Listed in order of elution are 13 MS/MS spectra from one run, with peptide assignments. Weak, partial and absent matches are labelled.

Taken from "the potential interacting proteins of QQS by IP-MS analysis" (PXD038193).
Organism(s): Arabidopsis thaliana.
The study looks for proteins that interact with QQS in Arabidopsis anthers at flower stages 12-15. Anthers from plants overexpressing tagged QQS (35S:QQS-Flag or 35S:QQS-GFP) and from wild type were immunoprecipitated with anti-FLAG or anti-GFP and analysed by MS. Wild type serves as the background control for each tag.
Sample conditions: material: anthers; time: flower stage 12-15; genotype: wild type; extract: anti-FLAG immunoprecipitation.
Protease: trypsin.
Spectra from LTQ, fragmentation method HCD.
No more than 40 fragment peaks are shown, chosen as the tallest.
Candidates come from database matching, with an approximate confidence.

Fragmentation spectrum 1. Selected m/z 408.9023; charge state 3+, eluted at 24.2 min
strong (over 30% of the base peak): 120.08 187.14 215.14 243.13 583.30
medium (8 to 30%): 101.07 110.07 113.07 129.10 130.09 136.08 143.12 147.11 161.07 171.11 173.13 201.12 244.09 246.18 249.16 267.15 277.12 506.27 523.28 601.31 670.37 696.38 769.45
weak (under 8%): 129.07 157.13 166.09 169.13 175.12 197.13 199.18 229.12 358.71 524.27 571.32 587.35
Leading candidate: LGADVVVHSISK (0.90)
What each peak is:
147.11	y1+
571.32	y5+
769.45	y7+
171.11	b2+
129.10	y1-H2O+
130.09	y1-NH3+
143.12	a2+
110.07	immonium H

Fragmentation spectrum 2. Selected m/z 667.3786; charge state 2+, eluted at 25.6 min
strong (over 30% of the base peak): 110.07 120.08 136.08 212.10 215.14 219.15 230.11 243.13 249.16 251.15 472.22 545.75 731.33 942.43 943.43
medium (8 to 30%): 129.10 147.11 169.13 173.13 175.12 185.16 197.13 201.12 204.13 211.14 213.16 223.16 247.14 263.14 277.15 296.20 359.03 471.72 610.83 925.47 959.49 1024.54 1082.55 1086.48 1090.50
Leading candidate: IPVVLENEHVGK (0.90)
What each peak is:
147.11	y1+
204.13	y2+
925.47	y8+
1024.54	y9+
610.83	y11++
211.14	b2+
129.10	y1-H2O+
110.07	immonium H

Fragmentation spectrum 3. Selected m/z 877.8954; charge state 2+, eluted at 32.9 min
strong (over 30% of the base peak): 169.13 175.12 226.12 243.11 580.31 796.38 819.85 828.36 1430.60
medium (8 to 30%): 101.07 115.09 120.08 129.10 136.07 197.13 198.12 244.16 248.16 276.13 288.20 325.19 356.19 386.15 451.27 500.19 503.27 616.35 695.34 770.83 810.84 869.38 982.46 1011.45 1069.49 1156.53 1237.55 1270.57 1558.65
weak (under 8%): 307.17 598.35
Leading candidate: VPQC(cam)NSSWTDEYIR (0.99)
What each peak is:
175.12	y1+
288.20	y2+
451.27	y3+
580.31	y4+
695.34	y5+
796.38	y6+
982.46	y7+
1069.49	y8+
1156.53	y9+
1270.57	y10+
1430.60	y11+
1558.65	y12+
828.36	y13++
197.13	b2+
325.19	b3+
770.83	y12-H2O++
819.85	y13-NH3++
307.17	b3-H2O+
169.13	a2+
869.38	prec-NH3++
198.12	PQ-CO internal
226.12	PQ internal
500.19	PQC(cam)N internal
101.07	immonium Q
136.07	immonium Y

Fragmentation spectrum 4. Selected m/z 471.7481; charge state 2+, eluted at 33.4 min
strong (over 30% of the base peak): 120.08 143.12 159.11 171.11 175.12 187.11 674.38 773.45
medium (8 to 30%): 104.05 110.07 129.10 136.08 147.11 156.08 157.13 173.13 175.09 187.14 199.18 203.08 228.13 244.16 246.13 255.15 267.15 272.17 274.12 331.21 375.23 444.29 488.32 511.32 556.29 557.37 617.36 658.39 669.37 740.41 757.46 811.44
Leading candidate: MAAIYAFR (0.99)
What each peak is:
175.12	y1+
556.29	y4+
669.37	y5+
740.41	y6+
811.44	y7+
203.08	b2+
274.12	b3+
175.09	a2+
246.13	a3+
104.05	immonium M
120.08	immonium F
136.08	immonium Y

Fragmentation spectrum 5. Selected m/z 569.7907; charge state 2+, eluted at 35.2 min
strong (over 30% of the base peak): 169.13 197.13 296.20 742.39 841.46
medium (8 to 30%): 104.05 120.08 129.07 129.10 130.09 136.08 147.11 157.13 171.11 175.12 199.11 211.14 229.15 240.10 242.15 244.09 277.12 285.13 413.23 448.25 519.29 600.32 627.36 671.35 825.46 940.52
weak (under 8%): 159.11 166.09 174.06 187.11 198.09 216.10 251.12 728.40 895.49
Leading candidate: QDPEFYVLK (0.90)
What each peak is:
147.11	y1+
895.49	y7+
448.25	y7++
244.09	b2+
129.10	y1-H2O+
130.09	y1-NH3+
216.10	a2+
120.08	immonium F
136.08	immonium Y
Probably co-isolated: VPVVAAYVYR, charge 2, m/z 568.82; its peaks: y1+ 175.12, b2+ 197.13, b3+ 296.20, y4+ 600.32, y5+ 671.35, y6+ 742.39, y7+ 841.46, y8+ 940.52

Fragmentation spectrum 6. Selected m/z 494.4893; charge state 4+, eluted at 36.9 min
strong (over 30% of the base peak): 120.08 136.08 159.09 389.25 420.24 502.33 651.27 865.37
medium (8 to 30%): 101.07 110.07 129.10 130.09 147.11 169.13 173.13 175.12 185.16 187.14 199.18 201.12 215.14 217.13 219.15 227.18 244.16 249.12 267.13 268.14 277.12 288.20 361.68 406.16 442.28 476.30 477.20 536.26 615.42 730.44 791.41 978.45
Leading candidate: FEEALQWGSETYHHLK (0.90)
What each peak is:
147.11	y1+
536.26	y9++
277.12	b2+
406.16	b3+
477.20	b4+
129.10	y1-H2O+
130.09	y1-NH3+
249.12	a2+
101.07	immonium Q
110.07	immonium H
120.08	immonium F
136.08	immonium Y
159.09	immonium W
Probably co-isolated: TRYDDVDLITIR, charge 3, m/z 493.93; its peaks: y1+ 175.12, y2+ 288.20, y3+ 389.25, y4+ 502.33, y5+ 615.42, b5+ 651.27, y6+ 730.44, b7+ 865.37, b8+ 978.45

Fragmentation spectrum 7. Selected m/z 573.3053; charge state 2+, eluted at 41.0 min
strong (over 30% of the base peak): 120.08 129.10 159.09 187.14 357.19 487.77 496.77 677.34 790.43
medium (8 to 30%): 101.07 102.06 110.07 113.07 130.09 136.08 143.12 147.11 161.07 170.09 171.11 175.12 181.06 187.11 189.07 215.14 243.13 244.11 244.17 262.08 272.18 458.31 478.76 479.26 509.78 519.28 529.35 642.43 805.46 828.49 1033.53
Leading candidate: GMEDALAVAIR (0.90)
What each peak is:
175.12	y1+
458.31	y4+
529.35	y5+
642.43	y6+
828.49	y8+
189.07	b2+
161.07	a2+
102.06	immonium E
Probably co-isolated: IGWIGTGVMGR, charge 2, m/z 573.81; its peaks: b2+ 171.11, b3+ 357.19, y7+ 677.34, y8+ 790.43, y10+ 1033.53

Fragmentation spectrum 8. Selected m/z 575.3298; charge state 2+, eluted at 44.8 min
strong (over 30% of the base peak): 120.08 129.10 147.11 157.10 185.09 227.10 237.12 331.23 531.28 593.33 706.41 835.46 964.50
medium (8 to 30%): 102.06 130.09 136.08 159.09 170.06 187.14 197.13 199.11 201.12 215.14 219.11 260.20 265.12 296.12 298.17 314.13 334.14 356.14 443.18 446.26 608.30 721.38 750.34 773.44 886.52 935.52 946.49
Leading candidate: LTTLLDAAGFK (0.90)
What each peak is:
147.11	y1+
608.30	y6+
721.38	y7+
935.52	y9+
215.14	b2+
129.10	y1-H2O+
130.09	y1-NH3+
197.13	b2-H2O+
298.17	b3-H2O+
187.14	a2+
120.08	immonium F
Probably co-isolated: SPEEIFDALK, charge 2, m/z 574.80; its peaks: b2+ 185.09, y2+ 260.20, b3+ 314.13, y3+ 331.23, b4+ 443.18, y4+ 446.26, y5+ 593.33, y6+ 706.41, y7+ 835.46, y8+ 964.50

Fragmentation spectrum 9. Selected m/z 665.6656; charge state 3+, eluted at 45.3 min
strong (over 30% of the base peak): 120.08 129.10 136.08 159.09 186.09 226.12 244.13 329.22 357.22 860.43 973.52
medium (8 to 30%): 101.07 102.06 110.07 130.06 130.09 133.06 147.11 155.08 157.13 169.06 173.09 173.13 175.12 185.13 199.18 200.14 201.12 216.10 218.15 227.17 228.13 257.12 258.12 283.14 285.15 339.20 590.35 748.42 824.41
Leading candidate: GQAWVVFDNTESASTAIAK (0.90)
What each peak is:
147.11	y1+
218.15	y2+
590.35	y6+
748.42	y8+
186.09	b2+
257.12	b3+
129.10	y1-H2O+
130.09	y1-NH3+
200.14	y2-H2O+
201.12	y2-NH3+
860.43	y9-NH3+
169.06	b2-NH3+
357.22	TAIA internal
101.07	immonium Q
102.06	immonium E
120.08	immonium F
159.09	immonium W

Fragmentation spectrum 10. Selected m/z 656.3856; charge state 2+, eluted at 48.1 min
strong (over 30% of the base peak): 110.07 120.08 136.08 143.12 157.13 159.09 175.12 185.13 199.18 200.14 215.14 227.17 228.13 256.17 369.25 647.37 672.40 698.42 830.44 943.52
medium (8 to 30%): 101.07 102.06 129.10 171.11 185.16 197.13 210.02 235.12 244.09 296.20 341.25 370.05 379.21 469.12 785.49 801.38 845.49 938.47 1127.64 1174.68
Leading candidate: ALAILGENEILR (0.90)
What each peak is:
175.12	y1+
830.44	y7+
943.52	y8+
1127.64	y10+
185.13	b2+
256.17	b3+
369.25	b4+
157.13	a2+
341.25	a4+
102.06	immonium E

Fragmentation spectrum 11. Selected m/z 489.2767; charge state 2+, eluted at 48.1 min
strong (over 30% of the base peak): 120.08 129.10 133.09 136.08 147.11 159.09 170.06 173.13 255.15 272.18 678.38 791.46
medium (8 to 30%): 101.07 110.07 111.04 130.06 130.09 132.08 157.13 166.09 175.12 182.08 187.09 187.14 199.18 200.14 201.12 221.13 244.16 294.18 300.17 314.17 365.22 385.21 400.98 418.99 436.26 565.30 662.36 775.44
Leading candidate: WILEAAFK (0.99)
What each peak is:
147.11	y1+
294.18	y2+
365.22	y3+
436.26	y4+
565.30	y5+
678.38	y6+
791.46	y7+
300.17	b2+
129.10	y1-H2O+
130.09	y1-NH3+
272.18	a2+
314.17	LEA internal
385.21	LEAA internal
120.08	immonium F
159.09	immonium W

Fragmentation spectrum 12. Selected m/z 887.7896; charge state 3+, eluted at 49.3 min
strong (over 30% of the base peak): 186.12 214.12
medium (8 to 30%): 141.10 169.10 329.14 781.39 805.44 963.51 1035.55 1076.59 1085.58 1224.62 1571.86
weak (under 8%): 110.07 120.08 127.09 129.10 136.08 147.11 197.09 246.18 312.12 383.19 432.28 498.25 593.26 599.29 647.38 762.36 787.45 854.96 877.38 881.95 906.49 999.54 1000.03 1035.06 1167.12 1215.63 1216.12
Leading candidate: NVDYTAAAFHPDGLILGTGTSQSVVK (0.99)
What each peak is:
147.11	y1+
246.18	y2+
432.28	y4+
647.38	y6+
805.44	y8+
906.49	y9+
963.51	y10+
1076.59	y11+
1571.86	y16+
854.96	y17++
999.54	y20++
1035.06	y21++
1085.58	y22++
1167.12	y23++
1224.62	y24++
214.12	b2+
329.14	b3+
593.26	b5+
129.10	y1-H2O+
1215.63	y24-H2O++
1216.12	y24-NH3++
197.09	b2-NH3+
312.12	b3-NH3+
186.12	a2+
383.19	PDGL internal
110.07	immonium H
120.08	immonium F
136.08	immonium Y
1035.55	y21++ isotope

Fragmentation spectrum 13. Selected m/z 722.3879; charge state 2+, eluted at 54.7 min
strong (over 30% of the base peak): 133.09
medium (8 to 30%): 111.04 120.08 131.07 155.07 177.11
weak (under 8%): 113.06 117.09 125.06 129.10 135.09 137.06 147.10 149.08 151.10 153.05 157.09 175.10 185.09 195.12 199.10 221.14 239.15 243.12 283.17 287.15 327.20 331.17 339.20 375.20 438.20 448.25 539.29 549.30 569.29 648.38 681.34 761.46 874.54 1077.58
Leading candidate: (pyro)-QVGVPSLVC(cam)FLNK (0.60) / none of these (0.40)
What each peak is:
681.34	y5+
1077.58	y9+
539.29	y9++
129.10	y1-H2O+
120.08	immonium F